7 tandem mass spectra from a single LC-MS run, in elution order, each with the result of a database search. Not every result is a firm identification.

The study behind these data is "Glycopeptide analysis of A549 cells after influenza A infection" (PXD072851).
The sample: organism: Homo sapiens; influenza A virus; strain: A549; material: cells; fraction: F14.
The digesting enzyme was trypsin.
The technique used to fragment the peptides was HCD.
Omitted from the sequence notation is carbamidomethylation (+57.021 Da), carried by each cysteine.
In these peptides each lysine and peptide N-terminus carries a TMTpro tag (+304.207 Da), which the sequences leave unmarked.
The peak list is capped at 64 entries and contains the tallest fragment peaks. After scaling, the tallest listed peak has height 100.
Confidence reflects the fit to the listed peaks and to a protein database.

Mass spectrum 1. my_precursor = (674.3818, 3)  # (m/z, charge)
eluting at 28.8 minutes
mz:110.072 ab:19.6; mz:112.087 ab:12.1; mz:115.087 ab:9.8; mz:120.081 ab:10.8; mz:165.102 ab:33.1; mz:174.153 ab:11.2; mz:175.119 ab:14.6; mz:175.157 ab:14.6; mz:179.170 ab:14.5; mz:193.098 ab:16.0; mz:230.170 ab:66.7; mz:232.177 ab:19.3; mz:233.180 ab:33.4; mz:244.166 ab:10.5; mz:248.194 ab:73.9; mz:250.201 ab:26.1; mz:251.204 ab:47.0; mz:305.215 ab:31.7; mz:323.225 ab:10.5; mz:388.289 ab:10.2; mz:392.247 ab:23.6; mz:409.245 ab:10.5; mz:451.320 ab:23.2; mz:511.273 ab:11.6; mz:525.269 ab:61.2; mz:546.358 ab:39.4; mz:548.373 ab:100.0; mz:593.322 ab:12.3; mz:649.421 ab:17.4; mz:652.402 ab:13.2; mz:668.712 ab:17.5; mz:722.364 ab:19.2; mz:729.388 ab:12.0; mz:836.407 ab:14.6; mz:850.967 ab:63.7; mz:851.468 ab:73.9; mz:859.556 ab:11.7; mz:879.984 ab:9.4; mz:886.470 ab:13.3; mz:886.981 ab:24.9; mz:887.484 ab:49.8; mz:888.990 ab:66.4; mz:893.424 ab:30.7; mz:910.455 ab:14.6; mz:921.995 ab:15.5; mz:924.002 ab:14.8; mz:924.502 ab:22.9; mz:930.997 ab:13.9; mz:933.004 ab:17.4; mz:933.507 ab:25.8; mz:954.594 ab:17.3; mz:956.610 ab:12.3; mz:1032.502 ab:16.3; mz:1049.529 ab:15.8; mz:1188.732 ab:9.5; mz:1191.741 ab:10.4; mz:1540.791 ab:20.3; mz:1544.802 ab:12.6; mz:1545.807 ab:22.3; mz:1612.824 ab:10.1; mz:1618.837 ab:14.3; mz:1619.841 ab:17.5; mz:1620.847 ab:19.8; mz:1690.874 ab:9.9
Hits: unknown

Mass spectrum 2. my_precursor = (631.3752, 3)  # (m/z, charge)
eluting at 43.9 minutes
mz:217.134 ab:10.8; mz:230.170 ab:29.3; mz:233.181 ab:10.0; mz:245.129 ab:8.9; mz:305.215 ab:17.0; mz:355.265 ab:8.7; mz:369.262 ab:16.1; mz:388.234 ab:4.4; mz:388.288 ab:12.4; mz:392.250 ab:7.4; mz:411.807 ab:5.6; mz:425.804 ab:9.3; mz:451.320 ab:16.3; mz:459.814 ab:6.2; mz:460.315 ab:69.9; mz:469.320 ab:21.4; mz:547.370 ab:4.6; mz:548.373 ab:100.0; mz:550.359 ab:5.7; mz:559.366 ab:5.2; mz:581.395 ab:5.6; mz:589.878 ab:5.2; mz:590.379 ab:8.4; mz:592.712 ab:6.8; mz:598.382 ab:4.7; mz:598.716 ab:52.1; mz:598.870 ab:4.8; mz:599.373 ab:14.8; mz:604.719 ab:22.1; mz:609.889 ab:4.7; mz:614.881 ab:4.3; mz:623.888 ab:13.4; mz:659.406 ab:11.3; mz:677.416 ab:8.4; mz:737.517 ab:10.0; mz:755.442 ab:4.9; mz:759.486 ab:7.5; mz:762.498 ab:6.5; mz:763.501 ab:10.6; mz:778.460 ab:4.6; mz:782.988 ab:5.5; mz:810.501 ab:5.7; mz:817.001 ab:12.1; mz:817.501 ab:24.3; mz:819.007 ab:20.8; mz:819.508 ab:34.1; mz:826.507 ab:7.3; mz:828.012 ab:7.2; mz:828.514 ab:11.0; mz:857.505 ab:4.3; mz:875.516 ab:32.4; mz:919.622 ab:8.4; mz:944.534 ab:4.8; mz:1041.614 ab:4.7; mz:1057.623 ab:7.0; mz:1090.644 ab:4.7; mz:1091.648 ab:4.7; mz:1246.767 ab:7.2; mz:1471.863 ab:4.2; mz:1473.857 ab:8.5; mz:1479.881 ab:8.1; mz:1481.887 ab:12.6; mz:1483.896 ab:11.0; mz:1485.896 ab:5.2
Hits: unidentified

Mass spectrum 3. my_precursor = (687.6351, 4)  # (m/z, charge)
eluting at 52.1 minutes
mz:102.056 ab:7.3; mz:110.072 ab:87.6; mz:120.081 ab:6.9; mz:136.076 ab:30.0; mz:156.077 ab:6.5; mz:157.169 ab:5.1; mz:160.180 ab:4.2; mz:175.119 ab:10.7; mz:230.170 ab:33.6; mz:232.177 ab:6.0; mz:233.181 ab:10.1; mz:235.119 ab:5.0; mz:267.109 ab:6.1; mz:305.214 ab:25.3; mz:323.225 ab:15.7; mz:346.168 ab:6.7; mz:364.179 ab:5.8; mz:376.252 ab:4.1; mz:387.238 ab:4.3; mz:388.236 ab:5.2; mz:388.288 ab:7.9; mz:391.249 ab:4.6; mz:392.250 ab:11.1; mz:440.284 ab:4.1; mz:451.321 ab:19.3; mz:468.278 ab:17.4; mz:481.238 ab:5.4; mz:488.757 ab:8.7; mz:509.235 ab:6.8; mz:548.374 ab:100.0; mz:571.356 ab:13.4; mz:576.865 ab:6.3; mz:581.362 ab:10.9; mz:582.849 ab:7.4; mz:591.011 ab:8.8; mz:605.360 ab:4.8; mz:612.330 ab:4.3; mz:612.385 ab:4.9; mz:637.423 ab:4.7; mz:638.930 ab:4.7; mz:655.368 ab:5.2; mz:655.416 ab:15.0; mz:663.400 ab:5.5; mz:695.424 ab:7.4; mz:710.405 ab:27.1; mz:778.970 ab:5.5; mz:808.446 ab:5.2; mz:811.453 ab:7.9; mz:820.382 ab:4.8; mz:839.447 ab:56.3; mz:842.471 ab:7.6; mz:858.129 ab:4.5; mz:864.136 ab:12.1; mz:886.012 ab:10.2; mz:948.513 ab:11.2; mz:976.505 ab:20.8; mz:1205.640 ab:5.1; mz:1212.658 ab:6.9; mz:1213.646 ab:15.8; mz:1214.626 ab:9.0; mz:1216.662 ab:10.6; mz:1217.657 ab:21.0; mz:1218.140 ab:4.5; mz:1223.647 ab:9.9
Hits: no reliable match

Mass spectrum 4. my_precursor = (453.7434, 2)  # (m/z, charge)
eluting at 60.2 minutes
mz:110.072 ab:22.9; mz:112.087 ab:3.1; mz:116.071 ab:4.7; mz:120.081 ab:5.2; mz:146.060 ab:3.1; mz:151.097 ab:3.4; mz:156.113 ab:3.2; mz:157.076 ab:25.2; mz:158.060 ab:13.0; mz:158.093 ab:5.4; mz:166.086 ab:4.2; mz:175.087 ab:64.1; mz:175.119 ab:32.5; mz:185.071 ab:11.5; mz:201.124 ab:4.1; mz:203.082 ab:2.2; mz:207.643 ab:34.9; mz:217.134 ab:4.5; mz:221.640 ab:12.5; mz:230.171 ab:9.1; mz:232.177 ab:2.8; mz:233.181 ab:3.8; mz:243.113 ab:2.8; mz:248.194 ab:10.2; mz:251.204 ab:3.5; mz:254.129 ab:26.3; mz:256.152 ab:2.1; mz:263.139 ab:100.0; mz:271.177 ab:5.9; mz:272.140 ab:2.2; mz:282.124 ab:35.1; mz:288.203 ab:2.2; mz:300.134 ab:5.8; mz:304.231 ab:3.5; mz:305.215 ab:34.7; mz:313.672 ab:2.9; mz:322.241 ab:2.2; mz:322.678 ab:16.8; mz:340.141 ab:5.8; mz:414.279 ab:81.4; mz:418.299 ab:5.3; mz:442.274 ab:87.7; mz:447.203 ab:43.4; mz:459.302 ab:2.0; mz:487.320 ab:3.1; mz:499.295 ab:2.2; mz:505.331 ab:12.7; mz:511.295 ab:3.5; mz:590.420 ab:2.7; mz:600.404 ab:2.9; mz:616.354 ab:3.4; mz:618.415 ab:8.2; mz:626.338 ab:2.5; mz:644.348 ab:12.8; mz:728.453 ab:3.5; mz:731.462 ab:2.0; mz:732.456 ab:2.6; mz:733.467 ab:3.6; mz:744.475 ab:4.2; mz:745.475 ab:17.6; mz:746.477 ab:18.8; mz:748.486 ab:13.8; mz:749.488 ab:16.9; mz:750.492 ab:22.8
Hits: unknown

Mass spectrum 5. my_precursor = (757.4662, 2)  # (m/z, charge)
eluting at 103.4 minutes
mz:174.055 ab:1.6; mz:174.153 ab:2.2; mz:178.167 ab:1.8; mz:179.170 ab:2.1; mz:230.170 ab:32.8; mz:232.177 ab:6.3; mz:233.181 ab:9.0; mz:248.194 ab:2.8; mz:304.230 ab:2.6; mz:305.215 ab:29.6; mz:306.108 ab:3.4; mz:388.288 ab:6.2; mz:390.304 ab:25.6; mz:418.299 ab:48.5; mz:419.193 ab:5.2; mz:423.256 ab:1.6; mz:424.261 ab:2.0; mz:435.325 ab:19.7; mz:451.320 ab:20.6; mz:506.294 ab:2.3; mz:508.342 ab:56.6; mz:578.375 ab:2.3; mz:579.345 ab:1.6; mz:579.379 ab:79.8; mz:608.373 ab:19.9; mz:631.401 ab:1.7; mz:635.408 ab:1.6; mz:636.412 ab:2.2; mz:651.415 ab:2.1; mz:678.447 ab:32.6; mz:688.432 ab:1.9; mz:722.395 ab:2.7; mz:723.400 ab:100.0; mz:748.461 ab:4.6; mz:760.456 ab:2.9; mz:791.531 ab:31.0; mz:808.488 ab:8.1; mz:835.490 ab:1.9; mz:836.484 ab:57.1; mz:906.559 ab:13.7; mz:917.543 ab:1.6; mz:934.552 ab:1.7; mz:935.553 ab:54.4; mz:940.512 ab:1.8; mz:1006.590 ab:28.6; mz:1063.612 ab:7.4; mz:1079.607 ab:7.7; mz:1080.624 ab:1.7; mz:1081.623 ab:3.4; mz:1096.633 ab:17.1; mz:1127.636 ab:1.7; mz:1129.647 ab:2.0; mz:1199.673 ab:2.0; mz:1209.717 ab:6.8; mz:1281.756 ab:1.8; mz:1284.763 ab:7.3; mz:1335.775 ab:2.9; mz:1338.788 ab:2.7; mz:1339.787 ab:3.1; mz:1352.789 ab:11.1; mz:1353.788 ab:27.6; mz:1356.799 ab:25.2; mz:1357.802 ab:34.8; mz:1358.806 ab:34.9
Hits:
* LFAEAVQK: tentative, 55%
Peak assignments: 579.379 (y(2)), 836.484 (b(5)), 935.553 (b(6)), 418.299 (b(1)), 678.447 (y(3)), 305.215 (cleaved tag), 390.304 (a(1)), 451.320 (y(1)), 1096.633 (y(7)), 808.488 (a(5)), 1079.607 (y(7)-NH3), 1063.612 (b(7)), 419.193 (int(FAEA)), 748.461 (parent-H2O++), 917.543 (b(6)-H2O)

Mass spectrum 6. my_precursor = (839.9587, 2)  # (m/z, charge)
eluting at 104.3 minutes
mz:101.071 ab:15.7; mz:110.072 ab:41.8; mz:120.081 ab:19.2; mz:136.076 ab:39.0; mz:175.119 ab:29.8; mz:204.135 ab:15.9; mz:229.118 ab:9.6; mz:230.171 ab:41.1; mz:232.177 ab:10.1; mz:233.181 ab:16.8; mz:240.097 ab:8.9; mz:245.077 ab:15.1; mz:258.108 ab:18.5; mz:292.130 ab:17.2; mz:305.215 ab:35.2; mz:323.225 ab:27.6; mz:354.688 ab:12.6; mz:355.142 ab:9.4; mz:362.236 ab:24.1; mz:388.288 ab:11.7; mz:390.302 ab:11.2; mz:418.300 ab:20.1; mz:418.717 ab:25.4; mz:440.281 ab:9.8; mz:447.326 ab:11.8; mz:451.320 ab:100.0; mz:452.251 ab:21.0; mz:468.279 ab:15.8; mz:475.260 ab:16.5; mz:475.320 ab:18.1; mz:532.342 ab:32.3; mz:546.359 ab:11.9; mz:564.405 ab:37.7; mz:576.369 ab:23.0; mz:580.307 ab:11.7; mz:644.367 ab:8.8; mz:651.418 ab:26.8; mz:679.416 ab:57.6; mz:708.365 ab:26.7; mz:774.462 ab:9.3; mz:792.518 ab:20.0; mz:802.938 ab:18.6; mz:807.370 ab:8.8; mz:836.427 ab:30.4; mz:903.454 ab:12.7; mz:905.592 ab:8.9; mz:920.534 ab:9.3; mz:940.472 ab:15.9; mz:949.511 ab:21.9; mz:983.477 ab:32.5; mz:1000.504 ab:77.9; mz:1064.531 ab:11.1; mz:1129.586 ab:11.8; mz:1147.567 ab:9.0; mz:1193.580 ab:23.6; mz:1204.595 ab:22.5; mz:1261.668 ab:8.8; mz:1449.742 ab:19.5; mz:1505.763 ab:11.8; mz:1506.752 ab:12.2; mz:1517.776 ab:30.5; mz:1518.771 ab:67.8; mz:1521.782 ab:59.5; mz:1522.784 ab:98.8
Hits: unassigned

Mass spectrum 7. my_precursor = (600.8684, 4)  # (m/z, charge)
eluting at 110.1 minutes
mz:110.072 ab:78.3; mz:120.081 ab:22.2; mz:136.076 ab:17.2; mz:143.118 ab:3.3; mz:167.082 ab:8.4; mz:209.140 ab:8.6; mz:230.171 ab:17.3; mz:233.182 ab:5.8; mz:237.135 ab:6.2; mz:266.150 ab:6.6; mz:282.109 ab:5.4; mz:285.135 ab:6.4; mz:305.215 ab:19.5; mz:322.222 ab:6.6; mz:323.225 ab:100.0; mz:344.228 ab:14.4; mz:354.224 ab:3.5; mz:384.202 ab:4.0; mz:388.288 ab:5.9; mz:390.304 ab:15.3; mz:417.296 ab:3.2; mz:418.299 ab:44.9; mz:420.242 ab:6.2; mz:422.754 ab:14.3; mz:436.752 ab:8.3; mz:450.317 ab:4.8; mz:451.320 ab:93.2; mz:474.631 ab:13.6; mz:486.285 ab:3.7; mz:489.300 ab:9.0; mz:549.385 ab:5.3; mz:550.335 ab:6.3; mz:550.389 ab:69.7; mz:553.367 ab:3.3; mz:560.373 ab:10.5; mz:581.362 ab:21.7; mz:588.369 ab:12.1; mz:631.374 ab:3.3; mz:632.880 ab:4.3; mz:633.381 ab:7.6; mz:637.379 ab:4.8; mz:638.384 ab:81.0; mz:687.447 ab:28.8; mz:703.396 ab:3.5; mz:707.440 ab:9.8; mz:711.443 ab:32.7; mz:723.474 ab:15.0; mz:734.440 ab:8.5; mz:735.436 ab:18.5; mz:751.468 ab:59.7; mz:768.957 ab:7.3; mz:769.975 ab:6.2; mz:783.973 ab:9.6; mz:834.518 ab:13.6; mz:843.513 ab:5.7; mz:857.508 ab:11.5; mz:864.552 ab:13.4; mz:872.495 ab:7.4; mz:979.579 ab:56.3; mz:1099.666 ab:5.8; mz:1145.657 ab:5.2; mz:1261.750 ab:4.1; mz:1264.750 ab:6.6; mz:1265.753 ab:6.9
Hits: unknown